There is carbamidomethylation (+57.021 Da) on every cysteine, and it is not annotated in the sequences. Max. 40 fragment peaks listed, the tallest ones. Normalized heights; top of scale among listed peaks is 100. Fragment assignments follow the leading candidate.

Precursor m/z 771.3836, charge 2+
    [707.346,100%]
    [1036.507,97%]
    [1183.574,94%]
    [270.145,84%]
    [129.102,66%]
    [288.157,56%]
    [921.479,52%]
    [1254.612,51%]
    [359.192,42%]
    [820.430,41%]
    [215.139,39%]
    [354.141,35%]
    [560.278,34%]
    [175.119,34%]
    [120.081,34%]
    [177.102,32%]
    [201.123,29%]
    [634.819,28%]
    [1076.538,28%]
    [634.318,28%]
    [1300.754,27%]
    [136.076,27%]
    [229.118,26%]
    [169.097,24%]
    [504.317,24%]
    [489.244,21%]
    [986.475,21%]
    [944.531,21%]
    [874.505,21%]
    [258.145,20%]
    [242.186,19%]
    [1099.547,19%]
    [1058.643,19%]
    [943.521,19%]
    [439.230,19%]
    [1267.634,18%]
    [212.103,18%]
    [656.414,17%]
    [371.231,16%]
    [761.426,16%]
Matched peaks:
ion	m/z
y1	175.12
y4	489.24
y5	560.28
y6	707.35
y7	820.43
y8	921.48
y9	1036.51
y10	1183.57
y11	1254.61
b3	288.16
b4	359.19
b3-H2O	270.15
SL internal	201.12
TI internal	215.14
F immonium	120.08
Suggested sequence: SSLAFDTIFAEGQR
Conf.: secure, 99%
Other candidates: nothing close
PTMs: none
Molecular formula: C68H104N18O23
Intensity explained: 57%
Bonds covered: 9 of 13
Measured neutral mass: 1540.753 Da
Likely also present: LKELALLEQPFIK/2 at m/z 771.47, with b2 242.19, b3 371.23, y4 504.32, y7 874.51, y11 1300.75

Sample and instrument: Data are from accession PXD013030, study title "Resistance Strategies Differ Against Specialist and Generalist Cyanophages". The sample: organism: Synechococcus; treatment: cyanophage infection. Proteolysis was carried out with trypsin. Precursors were fragmented using HCD; instrument: Q Exactive.